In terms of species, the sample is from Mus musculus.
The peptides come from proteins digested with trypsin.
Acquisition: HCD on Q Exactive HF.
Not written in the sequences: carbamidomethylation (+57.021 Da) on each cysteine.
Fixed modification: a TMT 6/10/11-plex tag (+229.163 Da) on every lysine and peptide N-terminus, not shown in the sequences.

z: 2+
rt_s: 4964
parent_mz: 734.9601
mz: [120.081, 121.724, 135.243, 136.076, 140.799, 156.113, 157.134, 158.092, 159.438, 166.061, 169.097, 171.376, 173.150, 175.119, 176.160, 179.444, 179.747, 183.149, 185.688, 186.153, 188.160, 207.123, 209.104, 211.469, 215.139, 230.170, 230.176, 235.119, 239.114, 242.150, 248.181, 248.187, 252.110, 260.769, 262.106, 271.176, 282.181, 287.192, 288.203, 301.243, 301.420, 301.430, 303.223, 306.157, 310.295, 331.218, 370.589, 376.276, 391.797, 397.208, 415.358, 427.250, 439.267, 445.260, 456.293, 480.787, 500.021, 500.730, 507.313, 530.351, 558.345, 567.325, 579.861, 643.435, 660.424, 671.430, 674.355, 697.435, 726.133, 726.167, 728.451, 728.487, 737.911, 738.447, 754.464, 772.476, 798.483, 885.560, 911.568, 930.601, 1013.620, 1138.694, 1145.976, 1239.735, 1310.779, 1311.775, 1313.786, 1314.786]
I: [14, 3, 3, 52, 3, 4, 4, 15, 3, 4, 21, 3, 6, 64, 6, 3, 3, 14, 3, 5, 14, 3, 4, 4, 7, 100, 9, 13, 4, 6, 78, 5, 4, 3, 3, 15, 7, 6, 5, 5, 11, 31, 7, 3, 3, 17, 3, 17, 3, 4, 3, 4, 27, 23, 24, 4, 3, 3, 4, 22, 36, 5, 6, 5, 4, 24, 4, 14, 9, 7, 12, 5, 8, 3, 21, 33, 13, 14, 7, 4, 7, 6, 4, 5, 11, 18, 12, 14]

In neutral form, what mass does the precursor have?
Neutral mass = 2 × (m/z − 1.00728) = 1467.906 Da.

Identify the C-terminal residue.
It is arginine (R).

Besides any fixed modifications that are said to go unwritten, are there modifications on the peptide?
No, nothing to report.

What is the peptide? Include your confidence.
TNLLTLQPALR
Estimated confidence: near certain
Alternative assignments: none

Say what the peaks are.
230.170 -> whole tag; 175.119 -> y1; 558.345 -> b3; 772.476 -> b5; 439.267 -> y4-NH3; 456.293 -> y4; 671.430 -> b4; 445.260 -> b2; 530.351 -> a3; 754.464 -> b5-H2O; 331.218 -> b1; 158.092 -> y1-NH3; 271.176 -> y2-NH3; 885.560 -> b6; 697.435 -> y6; 798.483 -> y7; 282.181 -> PAL internal; 303.223 -> a1; 1013.620 -> b7; 911.568 -> y8; 1138.694 -> y10; 567.325 -> y5-NH3; 643.435 -> a4; 288.203 -> y2; 427.250 -> b2-H2O

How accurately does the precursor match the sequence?
The theoretical value, m/z 734.9561, yields a relative error of +5.5 ppm.